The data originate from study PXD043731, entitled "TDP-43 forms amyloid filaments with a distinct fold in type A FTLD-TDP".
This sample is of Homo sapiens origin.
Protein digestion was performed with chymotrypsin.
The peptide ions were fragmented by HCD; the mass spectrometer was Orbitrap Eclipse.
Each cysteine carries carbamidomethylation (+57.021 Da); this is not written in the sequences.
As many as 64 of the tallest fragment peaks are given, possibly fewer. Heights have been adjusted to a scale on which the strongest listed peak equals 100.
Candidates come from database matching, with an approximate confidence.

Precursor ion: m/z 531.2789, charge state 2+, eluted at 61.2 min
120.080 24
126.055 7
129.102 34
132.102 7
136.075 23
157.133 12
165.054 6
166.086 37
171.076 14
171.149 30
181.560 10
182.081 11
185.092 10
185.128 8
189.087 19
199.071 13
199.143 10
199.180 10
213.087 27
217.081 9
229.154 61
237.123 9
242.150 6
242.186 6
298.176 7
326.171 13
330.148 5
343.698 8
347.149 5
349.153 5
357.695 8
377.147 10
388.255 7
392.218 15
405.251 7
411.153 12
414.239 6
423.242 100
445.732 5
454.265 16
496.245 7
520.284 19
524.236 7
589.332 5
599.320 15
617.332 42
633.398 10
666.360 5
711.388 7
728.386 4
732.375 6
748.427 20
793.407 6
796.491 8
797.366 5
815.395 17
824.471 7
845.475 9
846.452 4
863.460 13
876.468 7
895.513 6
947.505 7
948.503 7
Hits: {"ESPDIKYPL": "99%"}
Modifications: none
Elemental formula: C49H76N10O16
Precursor error: -0.8 ppm
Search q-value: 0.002
Observed mass: 1060.543 Da
Fragment annotation: y7²⁺ (423.242), y2 (229.154), internal-PDIKY (617.332), Y immonium (136.075), y6 (748.427), a2 (189.087), b7-H2O (815.395), internal-PDIK (454.265), y3 (392.218), internal-PDI (326.171), b2-H2O (199.071), b4-H2O (411.153), y5 (633.398), y7 (845.475), b2 (217.081), b5-H2O (524.236), internal-IKY (405.251), y1 (132.102), y7-H2O²⁺ (414.239)